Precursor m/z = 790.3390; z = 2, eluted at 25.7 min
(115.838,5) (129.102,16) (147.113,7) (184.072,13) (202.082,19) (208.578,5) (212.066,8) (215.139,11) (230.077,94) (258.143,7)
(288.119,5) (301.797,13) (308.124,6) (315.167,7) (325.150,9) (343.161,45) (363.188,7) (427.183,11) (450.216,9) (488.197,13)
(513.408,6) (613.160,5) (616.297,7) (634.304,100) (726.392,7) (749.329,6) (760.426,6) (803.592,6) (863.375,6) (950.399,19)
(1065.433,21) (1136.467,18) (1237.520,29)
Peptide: NDITADSNDPSSTDK (99%)
Elemental formula: C61H98N18O31
Mass error: -0.7 ppm
Matched intensity: 86%
Bond coverage: 11 of 14
Neutral mass: 1578.663 Da
Stretches of unproven order: N1-D2, P10-S11, T13-D14
Peaks accounted for: y1-H2O 129.102, y1 147.113, a2 202.082, b2-H2O 212.066, int. IT 215.139, b2 230.077, int. TAD 288.119, a3 315.167, b3-H2O 325.150, b3 343.161, y3 363.188, b4-NH3 427.183, y4 450.216, int. PSSTD 488.197, y6-H2O 616.297, y6 634.304, y7 749.329, y8 863.375, y9 950.399, y10 1065.433, y11 1136.467, y12 1237.520

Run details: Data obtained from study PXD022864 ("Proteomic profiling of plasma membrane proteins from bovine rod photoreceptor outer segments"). Species in the dataset: Bos taurus and Mus musculus. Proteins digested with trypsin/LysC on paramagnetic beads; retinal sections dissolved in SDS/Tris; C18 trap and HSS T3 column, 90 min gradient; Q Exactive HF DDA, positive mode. Proteins were digested with trypsin. Instrument = Q Exactive HF; fragmentation = HCD.